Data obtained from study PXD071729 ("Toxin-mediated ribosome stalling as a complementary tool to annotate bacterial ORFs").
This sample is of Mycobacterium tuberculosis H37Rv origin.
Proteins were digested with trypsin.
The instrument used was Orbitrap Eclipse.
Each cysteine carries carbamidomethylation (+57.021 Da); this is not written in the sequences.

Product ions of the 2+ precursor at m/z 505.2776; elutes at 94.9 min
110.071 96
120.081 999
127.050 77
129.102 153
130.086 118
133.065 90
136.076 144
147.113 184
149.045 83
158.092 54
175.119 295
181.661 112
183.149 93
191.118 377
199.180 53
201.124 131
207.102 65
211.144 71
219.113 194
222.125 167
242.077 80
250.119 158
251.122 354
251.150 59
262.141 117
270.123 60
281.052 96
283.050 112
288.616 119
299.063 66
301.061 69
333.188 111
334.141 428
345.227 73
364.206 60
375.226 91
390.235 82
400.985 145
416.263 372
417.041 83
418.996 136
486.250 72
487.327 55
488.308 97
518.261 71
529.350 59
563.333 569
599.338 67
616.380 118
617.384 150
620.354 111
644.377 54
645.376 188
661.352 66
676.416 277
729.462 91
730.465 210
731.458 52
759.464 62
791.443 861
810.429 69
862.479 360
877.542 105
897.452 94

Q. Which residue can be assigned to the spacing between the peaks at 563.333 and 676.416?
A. The two peaks differ by 113.083; this matches leucine or isoleucine (L/I), residue mass 113.084.

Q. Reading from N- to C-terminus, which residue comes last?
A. R (arginine).

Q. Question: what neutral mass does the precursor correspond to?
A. First m/z − 1.00728, then × 2: 1008.541 Da.

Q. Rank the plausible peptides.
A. FADLFAAVR
Confidence in the match: confident

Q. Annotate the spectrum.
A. immonium F (120.081), y1-NH3 (158.092), y1 (175.119), a2 (191.118), b2 (219.113), b3 (334.141), y3 (345.227), y4 (416.263), y5 (563.333), y6 (676.416), y7 (791.443), y8 (862.479)

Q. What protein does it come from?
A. Probable transcriptional regulatory protein (Probably TetR-family) (Rv3167c, O53317), residues 133 to 141.